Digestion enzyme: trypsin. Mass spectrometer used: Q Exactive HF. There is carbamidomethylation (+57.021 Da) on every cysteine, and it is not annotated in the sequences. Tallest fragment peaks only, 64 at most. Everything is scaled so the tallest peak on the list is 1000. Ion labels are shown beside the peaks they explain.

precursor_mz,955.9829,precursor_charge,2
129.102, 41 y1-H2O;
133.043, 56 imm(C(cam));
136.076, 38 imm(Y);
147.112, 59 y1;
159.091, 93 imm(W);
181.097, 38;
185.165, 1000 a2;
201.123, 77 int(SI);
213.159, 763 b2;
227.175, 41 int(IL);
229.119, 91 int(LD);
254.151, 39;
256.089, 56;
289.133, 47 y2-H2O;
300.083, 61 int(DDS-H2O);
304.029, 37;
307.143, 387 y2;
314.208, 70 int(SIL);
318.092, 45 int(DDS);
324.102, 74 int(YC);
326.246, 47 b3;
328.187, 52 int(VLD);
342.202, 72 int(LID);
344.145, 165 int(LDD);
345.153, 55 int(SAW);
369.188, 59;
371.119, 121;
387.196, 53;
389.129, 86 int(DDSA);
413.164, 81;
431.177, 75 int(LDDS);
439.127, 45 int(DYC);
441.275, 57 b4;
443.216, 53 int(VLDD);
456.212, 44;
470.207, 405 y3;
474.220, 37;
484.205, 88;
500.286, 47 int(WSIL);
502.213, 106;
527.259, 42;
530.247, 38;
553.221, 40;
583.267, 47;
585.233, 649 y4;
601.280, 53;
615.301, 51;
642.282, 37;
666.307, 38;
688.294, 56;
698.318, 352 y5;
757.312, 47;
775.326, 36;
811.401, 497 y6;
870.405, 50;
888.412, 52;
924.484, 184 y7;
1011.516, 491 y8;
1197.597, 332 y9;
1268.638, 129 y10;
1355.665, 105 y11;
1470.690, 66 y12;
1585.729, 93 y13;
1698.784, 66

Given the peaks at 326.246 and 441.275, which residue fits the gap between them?
Subtraction gives 115.029, which matches the residue mass of aspartate (D) (115.027).

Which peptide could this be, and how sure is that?
LVLDDSAWSILIDYCK [confident, 99%]

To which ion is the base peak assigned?
The peak at m/z 185.165 is assigned to a2, which represents the first 2 residues (LV), charge 1+, minus CO.

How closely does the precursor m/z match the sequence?
The computed m/z is 955.9821; the error is therefore +0.9 ppm.

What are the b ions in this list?
b2, b3 and b4.

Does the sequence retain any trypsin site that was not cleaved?
The peptide contains none.